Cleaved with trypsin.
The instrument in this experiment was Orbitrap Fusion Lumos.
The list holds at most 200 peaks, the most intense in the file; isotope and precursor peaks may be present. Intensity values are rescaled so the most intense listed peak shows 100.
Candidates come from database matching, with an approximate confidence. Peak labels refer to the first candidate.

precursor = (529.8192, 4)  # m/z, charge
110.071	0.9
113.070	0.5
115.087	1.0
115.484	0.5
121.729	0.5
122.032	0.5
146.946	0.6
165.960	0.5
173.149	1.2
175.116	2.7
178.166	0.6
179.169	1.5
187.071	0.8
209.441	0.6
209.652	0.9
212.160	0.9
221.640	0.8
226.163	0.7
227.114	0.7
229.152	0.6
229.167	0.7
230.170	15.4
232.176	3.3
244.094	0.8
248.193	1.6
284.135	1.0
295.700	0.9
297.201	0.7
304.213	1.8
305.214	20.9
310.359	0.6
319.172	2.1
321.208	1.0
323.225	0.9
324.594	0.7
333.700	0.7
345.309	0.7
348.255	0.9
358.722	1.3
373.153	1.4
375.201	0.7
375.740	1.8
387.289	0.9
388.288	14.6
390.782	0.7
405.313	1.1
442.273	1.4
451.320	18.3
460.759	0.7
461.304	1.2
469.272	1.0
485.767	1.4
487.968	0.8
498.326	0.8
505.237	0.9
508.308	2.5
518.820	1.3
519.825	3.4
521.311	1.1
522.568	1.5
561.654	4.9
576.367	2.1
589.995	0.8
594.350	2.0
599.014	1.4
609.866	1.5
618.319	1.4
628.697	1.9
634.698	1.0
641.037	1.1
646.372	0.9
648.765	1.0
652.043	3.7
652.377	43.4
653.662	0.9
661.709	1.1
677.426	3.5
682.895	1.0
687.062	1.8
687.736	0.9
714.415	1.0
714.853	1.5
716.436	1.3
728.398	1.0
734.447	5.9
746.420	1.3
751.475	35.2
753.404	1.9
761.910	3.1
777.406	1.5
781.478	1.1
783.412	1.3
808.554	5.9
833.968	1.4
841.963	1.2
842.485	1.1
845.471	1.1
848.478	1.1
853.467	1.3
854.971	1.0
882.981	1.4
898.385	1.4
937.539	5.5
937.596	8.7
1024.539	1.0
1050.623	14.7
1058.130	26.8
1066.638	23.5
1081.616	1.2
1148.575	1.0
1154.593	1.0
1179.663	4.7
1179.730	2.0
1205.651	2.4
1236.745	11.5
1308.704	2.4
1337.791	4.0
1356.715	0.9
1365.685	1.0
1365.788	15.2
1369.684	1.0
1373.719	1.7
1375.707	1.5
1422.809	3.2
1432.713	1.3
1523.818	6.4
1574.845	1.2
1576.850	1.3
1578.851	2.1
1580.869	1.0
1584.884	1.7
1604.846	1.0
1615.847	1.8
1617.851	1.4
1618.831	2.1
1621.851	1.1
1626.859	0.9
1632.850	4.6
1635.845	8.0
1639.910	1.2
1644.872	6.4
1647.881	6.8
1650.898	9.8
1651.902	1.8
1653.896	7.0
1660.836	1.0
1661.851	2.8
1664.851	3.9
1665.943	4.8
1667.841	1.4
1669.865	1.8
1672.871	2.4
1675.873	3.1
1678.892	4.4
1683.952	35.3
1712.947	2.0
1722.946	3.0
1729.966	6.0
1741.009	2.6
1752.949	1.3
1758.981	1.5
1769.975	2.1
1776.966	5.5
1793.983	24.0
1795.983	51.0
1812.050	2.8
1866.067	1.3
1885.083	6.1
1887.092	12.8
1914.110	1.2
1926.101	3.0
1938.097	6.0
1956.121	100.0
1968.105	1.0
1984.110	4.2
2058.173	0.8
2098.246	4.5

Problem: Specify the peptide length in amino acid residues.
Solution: Its length is 11 residues.

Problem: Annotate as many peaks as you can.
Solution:
mz,ion
451.32,y(1) +K[+304.2071]
226.16,y(1)^2
304.21,y(2)^2 +R
751.48,y(4) +GS
937.54,y(6) +GE
469.27,y(6)^2
1050.62,y(7) +L
1179.66,y(8) +E
1308.70,y(9) +E
1741.01,y(10) +K[+304.2071]
808.55,b(2) +[+304.2071]-AK[+304.2071]
937.60,b(3) +E
1066.64,b(4) +E
1179.73,b(5) +L
1236.75,b(6) +G
1365.79,b(7) +E
1422.81,b(8) +G
1665.94,b(10) +SR
295.70,y(2)-17^2
677.43,y(3)-17
734.45,y(4)-17
460.76,y(6)-17^2
609.87,b(6)-18^2
746.42,b(9)-18^2
348.26,a(1)
1337.79,a(7)
244.09,internal GEG
305.21,cleaved tag

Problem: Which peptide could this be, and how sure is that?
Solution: [+304.2071]-AK[+304.2071]EELGEGSRK[+304.2071] (prob. 0.99)

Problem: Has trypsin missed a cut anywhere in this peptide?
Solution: The missed-cleavage count is 2, with no cut after K2 and R10.

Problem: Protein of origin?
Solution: Trimeric intracellular cation channel type A (Tmem38a, Q3TMP8), residues 281 to 291.

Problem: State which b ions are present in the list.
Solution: b2, b3, b4, b5, b6, b7, b8 and b10.